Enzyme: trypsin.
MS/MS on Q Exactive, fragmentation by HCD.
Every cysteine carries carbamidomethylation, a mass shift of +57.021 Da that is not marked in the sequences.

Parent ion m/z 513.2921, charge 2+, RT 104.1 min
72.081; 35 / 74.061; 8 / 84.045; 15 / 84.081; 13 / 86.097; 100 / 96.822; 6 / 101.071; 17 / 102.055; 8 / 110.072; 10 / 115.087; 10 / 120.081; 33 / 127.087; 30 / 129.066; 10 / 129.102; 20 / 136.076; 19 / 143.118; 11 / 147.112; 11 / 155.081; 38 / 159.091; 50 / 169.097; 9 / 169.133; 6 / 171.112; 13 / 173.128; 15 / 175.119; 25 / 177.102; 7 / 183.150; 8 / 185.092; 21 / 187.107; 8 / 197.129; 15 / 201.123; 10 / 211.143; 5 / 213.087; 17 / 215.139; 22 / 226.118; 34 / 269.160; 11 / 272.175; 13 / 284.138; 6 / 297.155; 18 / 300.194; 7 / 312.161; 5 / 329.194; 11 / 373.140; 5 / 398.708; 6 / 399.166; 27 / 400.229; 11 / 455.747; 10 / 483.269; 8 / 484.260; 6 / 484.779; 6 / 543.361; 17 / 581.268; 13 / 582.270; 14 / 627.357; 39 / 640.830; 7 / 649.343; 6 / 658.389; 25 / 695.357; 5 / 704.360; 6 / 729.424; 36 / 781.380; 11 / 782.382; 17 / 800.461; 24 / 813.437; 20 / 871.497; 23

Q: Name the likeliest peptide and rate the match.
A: GPAAADALLAR
Confidence: 99%

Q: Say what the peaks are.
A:
- L/I immonium, 86.097
- a2+, 127.087
- b2+, 155.081
- y1+, 175.119
- b3+, 226.118
- a4+, 269.160
- b4+, 297.155
- y10++, 484.779
- y5+, 543.361
- y6+, 658.389
- y7+, 729.424
- y8+, 800.461
- y9+, 871.497